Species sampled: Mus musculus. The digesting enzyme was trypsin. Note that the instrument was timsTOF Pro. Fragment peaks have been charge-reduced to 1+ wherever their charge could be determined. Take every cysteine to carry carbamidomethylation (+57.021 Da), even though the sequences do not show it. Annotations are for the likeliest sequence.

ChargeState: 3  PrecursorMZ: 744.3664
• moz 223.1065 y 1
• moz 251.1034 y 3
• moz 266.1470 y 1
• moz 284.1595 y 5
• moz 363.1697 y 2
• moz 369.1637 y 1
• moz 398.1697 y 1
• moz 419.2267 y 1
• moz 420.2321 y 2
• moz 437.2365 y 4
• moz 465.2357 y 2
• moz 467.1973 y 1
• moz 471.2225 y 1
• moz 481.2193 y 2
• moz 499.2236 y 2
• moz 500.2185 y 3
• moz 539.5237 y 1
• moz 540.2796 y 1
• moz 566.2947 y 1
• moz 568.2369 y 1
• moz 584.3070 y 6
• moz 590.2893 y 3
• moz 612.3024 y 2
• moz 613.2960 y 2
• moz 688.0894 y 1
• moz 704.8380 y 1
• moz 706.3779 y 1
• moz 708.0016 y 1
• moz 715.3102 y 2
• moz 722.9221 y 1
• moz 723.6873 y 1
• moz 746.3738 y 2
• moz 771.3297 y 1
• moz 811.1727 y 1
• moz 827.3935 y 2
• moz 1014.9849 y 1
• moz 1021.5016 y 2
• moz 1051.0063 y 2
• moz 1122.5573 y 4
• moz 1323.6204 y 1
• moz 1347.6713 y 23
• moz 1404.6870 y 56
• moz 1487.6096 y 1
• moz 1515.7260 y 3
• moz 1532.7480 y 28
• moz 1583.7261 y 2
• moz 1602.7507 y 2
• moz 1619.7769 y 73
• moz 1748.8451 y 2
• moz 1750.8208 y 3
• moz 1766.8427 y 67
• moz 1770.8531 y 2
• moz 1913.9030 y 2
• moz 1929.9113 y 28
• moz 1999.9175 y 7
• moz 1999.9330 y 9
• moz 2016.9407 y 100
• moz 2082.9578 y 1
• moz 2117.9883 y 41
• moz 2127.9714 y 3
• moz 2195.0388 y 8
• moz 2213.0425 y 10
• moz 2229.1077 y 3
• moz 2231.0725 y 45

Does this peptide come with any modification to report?
Nope.

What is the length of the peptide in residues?
Length: 19 residues.

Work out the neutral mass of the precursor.
The m/z less the proton mass (1.00728), all multiplied by 3, is 2230.077 Da.

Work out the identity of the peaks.
1021.50 (y8), 1122.56 (y9 +T), 1347.67 (y11 +PQ), 1404.69 (y12 +G), 1532.75 (y13 +Q), 1619.78 (y14 +S), 1766.84 (y15 +F), 1929.91 (y16 +Y), 2016.94 (y17 +S), 2117.99 (y18 +T), 465.24 (b4), 612.30 (b5 +F), 827.39 (b7 +SQ), 1515.73 (y13-17), 1602.75 (y14-17), 1748.85 (y15-18), 1999.92 (y17-17), 284.16 (b3-18), 437.24 (a4), 584.31 (a5), 2231.07 (precursor), 223.11 (int(SY-28)), 251.10 (int(SY)), 398.17 (int(SYF))

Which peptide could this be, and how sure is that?
ITSYFSQGPQTCRPQAPHR
Certainty: 0.99

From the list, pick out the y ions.
y8, y9, y11, y12, y13, y14, y15, y16, y17 and y18.

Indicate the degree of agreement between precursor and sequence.
The error is +3.2 ppm relative to the theoretical m/z of 744.3640.

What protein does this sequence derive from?
Ribonuclease H2 subunit A (Rnaseh2a, Q9CWY8), residues 270 to 288.